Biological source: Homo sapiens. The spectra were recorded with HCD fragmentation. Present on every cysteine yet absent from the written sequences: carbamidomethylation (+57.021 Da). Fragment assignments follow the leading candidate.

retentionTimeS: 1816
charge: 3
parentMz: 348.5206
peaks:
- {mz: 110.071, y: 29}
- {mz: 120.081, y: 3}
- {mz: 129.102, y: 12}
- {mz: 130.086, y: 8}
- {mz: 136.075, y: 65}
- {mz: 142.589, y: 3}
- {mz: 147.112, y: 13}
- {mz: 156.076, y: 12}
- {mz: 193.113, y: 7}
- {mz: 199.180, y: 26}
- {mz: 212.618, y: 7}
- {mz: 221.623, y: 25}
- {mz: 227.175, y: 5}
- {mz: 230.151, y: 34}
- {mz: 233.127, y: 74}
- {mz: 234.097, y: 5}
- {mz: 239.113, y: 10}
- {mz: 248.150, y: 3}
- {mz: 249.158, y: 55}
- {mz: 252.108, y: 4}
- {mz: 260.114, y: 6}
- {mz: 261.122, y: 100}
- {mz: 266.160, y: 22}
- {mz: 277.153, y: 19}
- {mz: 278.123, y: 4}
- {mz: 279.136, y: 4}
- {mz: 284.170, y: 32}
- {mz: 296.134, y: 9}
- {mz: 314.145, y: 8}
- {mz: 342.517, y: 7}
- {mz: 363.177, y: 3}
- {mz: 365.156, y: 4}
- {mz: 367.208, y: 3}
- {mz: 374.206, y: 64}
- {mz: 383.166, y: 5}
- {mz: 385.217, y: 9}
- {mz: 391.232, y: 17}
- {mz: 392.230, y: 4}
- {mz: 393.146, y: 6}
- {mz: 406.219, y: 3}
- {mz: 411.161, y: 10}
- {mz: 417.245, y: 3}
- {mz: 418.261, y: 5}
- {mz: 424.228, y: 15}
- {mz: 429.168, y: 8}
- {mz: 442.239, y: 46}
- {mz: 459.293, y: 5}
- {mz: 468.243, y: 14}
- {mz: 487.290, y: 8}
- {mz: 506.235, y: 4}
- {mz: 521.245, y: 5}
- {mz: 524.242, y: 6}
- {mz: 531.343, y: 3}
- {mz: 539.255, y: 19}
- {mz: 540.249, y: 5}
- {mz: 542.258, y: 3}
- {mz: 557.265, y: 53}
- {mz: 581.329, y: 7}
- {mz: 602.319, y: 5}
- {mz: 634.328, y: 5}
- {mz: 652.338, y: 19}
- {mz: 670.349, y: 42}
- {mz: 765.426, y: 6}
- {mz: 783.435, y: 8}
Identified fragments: 110.071 is imm H; 129.102 is y1-18; 130.086 is y1-17; 136.075 is imm Y; 142.589 is y2^2; 147.112 is y1; 193.113 is y3^2; 199.180 is LI-28 internal; 212.618 is y4-18^2; 221.623 is y4^2; 227.175 is LI internal; 233.127 is a2; 239.113 is TH internal; 249.158 is YL-28 internal; 261.122 is b2; 266.160 is y2-18; 277.153 is YL internal; 278.123 is GTH-18 internal; 279.136 is y5^2; 284.170 is y2; 296.134 is GTH internal; 342.517 is parent-18^3; 367.208 is y3-18; 374.206 is b3; 385.217 is y3; 411.161 is DGTH internal; 424.228 is y4-18; 442.239 is y4; 459.293 is a4; 487.290 is b4; 539.255 is y5-18; 557.265 is y5; 602.319 is b5; 652.338 is y6-18; 670.349 is y6; 765.426 is y7-18; 783.435 is y7
Putative peptide: PYLIDGTHK
Confidence: confident, 99%
Other contenders: none close
PTMs: none; Chemical formula: C48H74N12O14; Calculated mass: 1042.5447 Da; Precursor error: -4.6 ppm; Explained intensity: 82%; Bond coverage: 7 of 8; Precursor neutral mass: 1042.540 Da